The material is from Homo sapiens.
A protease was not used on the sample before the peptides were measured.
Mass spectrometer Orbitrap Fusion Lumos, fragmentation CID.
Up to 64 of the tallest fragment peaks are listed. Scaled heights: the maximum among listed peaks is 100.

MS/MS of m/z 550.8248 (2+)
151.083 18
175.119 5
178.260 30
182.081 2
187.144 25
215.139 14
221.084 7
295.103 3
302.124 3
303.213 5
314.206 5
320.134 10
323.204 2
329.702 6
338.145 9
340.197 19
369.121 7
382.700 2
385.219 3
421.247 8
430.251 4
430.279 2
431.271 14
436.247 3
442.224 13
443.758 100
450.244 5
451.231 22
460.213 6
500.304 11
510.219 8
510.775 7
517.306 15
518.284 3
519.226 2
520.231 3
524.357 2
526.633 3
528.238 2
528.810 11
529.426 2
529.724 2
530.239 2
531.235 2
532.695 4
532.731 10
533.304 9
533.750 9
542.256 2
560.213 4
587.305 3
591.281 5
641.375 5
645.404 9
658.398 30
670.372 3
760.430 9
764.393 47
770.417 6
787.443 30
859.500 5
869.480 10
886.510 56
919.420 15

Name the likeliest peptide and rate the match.
TIVENIQKR (confidence 0.99)

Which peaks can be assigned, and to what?
  175.119 y1
  303.213 y2
  431.271 y3
  658.398 y5
  329.702 y5(2+)
  787.443 y6
  886.510 y7
  443.758 y7(2+)
  500.304 y8(2+)
  215.139 b2
  314.206 b3
  670.372 b6
  641.375 y5-NH3
  770.417 y6-NH3
  385.219 y6-H2O(2+)
  869.480 y7-NH3
  187.144 a2

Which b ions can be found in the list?
b2, b3 and b6.

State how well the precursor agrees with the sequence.
The computed m/z is 550.8248; the error is therefore +0.1 ppm.